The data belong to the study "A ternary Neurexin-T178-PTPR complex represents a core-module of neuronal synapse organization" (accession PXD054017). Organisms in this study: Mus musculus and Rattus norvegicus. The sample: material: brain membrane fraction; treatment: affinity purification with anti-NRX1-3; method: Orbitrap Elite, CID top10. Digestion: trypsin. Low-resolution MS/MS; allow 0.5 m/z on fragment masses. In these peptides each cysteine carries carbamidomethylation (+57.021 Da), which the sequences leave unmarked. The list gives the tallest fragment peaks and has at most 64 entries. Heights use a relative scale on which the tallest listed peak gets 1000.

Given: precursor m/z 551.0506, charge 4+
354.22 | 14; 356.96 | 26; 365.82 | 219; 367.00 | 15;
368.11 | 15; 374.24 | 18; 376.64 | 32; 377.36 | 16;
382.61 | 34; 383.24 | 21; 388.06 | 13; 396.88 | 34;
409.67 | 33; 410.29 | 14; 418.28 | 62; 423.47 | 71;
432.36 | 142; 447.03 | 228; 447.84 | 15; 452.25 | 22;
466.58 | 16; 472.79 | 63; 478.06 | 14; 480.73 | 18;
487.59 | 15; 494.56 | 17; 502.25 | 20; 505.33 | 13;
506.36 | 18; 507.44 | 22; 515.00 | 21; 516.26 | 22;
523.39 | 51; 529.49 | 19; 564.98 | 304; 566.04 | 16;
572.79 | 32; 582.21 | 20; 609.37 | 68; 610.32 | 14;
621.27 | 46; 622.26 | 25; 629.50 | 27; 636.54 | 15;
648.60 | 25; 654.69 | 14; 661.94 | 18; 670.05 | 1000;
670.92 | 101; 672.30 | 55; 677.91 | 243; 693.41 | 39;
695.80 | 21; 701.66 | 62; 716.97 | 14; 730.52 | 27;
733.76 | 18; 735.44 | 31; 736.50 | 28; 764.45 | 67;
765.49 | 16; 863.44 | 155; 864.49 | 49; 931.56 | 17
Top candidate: no confident match